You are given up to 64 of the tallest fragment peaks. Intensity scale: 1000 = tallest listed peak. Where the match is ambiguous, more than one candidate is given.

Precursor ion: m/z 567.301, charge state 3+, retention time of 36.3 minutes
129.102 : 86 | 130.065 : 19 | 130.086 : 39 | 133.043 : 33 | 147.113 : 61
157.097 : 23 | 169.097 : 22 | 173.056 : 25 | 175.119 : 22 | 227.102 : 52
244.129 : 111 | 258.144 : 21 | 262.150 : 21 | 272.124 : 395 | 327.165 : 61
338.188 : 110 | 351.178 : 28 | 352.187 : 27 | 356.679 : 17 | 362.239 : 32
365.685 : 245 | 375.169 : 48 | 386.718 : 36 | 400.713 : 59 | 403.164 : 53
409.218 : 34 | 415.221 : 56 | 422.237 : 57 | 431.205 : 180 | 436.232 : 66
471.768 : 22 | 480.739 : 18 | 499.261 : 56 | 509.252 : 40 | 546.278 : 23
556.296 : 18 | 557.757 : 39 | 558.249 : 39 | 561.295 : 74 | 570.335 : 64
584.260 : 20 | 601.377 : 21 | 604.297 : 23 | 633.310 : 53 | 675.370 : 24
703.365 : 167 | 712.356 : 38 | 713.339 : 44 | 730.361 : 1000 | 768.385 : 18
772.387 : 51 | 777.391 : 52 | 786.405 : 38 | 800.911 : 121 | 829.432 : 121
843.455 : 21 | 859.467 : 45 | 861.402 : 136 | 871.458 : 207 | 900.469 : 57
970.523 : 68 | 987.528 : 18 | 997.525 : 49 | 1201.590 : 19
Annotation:
- 129.102: a2
- 130.086: y1-NH3
- 133.043: C(cam) immonium
- 147.113: y1
- 157.097: b2
- 169.097: int. PA
- 352.187: b6^2
- 356.679: y6-H2O^2
- 362.239: y3
- 365.685: y6^2
- 400.713: b7^2
- 415.221: y7^2
- 431.205: int. WFP
- 436.232: b8^2
- 499.261: y9^2
- 556.296: b5
- 561.295: precursor-H2O^3
- 570.335: y5
- 675.370: a6
- 703.365: b6
- 712.356: y6-H2O
- 713.339: b13^2
- 730.361: y6
- 768.385: b14-H2O^2
- 777.391: b14^2
- 800.911: y14^2
- 829.432: y7
- 843.455: a8
- 871.458: b8
- 900.469: y8
- 970.523: b9
- 997.525: y9
- 1201.590: b11
Rank 1: VGGRWFPAVC(cam)AHSKK, 99%
Backbone bonds with an ion: 12 of 14 | Protein: Double-stranded RNA-specific adenosine deaminase (ADAR, P55265) | Residues: 764-778 | Species: Homo sapiens | Observed mass: 1698.881 Da

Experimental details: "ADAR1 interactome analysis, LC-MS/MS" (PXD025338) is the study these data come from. Sample: Homo sapiens. The sample: strain: HEK-293T; material: cells. Digestion was done with trypsin. The measurements used Q Exactive as the mass spectrometer and HCD for fragmentation.